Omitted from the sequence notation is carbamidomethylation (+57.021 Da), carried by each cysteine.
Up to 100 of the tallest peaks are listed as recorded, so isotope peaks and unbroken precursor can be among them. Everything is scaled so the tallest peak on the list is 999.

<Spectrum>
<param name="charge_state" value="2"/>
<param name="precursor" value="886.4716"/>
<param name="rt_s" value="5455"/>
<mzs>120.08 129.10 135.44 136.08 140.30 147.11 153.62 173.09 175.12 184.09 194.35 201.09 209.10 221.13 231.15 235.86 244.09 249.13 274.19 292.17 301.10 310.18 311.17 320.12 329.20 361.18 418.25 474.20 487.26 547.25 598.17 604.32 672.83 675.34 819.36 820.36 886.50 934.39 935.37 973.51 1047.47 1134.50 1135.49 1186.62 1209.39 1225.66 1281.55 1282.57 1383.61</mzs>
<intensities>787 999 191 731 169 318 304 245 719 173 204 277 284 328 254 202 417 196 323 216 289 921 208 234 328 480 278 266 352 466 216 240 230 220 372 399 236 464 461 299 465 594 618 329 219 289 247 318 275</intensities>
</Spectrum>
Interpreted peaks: immonium F 120.08; y1-H2O 129.10; immonium Y 136.08; y1 147.11; y2-H2O 292.17; y2 310.18; b3-H2O 329.20; b4 418.25; b10(2+) 487.26; b6 604.32; b7 675.34; b10 973.51; b12 1186.62; y11 1225.66
First choice: KAFAEGAINAVNYIYK [99%]
Modified residues: none
Elemental formula: C83H126N20O23
Precursor error: -1.0 ppm
Observed mass: 1770.929 Da
Order not shown by the fragments: K1-A4, I8-A10, V11-N12, Y13-I14

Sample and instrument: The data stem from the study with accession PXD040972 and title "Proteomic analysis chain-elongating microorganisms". Experimental condition: organism: Clostridium kluyveri-dominated enrichment culture; material: cell pellet; medium: mineral medium. Digested with trypsin. The instrument in this experiment was Q Exactive; ions were fragmented by HCD.